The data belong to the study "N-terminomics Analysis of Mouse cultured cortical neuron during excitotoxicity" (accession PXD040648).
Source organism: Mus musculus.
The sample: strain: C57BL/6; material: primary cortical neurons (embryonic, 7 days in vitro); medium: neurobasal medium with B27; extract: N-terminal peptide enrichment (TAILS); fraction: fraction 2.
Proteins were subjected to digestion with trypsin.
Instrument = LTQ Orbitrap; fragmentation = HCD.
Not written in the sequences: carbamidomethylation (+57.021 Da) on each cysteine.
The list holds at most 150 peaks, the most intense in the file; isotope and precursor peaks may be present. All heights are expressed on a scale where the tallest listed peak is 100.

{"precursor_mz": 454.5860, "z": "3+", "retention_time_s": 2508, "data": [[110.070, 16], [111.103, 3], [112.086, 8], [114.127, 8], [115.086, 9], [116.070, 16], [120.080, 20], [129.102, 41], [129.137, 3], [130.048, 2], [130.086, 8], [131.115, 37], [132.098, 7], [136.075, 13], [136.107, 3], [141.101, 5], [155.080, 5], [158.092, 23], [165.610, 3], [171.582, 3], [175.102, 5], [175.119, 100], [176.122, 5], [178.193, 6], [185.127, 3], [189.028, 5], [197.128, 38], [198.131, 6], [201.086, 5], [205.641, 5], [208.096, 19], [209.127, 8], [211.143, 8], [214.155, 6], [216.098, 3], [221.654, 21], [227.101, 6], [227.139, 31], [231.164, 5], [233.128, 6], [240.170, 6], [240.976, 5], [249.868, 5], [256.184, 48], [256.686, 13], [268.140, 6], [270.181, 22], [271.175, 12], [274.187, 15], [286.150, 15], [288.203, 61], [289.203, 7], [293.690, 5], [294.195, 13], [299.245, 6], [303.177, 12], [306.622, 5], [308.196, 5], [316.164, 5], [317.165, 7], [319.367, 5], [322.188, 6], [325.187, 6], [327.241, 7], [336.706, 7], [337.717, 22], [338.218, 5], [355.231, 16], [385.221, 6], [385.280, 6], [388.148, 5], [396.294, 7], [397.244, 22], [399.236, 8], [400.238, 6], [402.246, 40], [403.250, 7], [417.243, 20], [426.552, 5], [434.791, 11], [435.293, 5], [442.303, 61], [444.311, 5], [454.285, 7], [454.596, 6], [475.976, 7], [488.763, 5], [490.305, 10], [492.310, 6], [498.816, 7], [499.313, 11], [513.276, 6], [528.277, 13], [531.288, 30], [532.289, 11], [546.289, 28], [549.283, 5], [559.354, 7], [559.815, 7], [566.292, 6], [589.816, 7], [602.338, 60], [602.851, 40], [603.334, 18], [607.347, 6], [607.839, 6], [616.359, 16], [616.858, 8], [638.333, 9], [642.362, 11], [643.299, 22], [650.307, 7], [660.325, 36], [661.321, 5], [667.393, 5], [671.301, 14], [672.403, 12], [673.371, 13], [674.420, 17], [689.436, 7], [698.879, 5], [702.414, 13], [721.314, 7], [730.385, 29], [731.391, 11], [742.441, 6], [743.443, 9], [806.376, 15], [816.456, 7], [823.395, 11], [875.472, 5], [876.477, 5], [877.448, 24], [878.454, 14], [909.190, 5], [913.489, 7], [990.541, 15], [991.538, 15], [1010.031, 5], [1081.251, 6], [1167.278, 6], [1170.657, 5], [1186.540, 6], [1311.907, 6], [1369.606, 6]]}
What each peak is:
112.09 → Imm-R-NH3
116.07 → b1
136.08 → Imm-Y
158.09 → y1-NH3
175.12 → y1
176.12 → y1 isotope
209.13 → y3^2+
221.65 → b4^2+
270.18 → b5^2+
271.18 → y2-NH3
288.20 → y2
327.24 → K(me2)LG internal
385.28 → b3
399.24 → y3-H2O
417.24 → y3
442.30 → b4
528.28 → y4-H2O
546.29 → y4
643.30 → y5-NH3
660.33 → y5
674.42 → a6
702.41 → b6
806.38 → y6-NH3
816.46 → b7
823.40 → y6
Ranking:
1. (me2)-SK(me2)LGPYNEELR: probable
Modifications: dimethylation on the N-terminus and dimethylation on K2; Monoisotopic mass: 1360.7351 Da; Precursor error: +0.8 ppm; Organism: Mus musculus; Neutral mass: 1360.736 Da